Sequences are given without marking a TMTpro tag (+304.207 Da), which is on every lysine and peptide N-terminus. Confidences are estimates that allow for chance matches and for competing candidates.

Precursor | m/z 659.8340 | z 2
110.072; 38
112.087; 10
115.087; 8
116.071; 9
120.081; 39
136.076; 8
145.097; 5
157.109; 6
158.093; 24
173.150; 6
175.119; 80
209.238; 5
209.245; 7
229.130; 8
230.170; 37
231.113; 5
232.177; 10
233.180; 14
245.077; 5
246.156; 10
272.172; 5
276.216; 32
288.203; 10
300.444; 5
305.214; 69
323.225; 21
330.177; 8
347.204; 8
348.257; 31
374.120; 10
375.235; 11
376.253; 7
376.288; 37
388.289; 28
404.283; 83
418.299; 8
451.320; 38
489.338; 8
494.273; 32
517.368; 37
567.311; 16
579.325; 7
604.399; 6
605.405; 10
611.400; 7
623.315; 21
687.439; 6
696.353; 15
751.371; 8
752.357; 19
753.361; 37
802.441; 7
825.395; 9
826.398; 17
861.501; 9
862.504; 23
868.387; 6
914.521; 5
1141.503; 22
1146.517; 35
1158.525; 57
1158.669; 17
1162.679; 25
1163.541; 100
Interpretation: FDEEFTAR
Certainty: 99%
Other contenders: none
Molecular formula: C53[13C]7H88N12[15N]2O19 | Calculated monoisotopic mass: 1317.6526 Da | Explained intensity: 29% | Bonds covered: 6 of 7 | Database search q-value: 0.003 | Measured neutral mass: 1317.653 Da
Ions assigned:
110.072; 38 ?
112.087; 10 R-NH3 immonium
115.087; 8 ?
116.071; 9 ?
120.081; 39 F immonium
136.076; 8 ?
145.097; 5 ?
157.109; 6 y1-H2O
158.093; 24 y1-NH3
173.150; 6 ?
175.119; 80 y1
209.238; 5 ?
209.245; 7 ?
229.130; 8 y2-NH3
230.170; 37 ?
231.113; 5 ?
232.177; 10 ?
233.180; 14 ?
245.077; 5 ?
246.156; 10 y2
272.172; 5 ?
276.216; 32 ?
288.203; 10 ?
300.444; 5 ?
305.214; 69 intact tag
323.225; 21 ?
330.177; 8 y3-NH3
347.204; 8 y3
348.257; 31 ?
374.120; 10 internal-DEE
375.235; 11 ?
376.253; 7 ?
376.288; 37 ?
388.289; 28 ?
404.283; 83 ?
418.299; 8 ?
451.320; 38 ?
489.338; 8 ?
494.273; 32 y4
517.368; 37 ?
567.311; 16 b2
579.325; 7 ?
604.399; 6 ?
605.405; 10 ?
611.400; 7 ?
623.315; 21 y5
687.439; 6 ?
696.353; 15 b3
751.371; 8 ?
752.357; 19 y6
753.361; 37 ?
802.441; 7 ?
825.395; 9 b4
826.398; 17 ?
861.501; 9 ?
862.504; 23 ?
868.387; 6 ?
914.521; 5 ?
1141.503; 22 ?
1146.517; 35 ?
1158.525; 57 ?
1158.669; 17 ?
1162.679; 25 ?
1163.541; 100 ?

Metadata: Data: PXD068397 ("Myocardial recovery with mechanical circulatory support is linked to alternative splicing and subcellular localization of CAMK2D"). Derived from Homo sapiens. Heart tissue reduced/alkylated (TCEP, chloroacetamide), SP3 Lys-C/trypsin digestion, TiO2 then Fe-NTA phosphopeptide enrichment, TMTpro labelling, high-pH reversed-phase fractionation into 12 fractions, nanoLC C18 on Q Exactive HF-X, DDA top15 HCD. The digesting enzyme was trypsin. Recorded on Q Exactive HF-X. Fragment m/z values are singly charged equivalents where a charge could be assigned, and as recorded otherwise.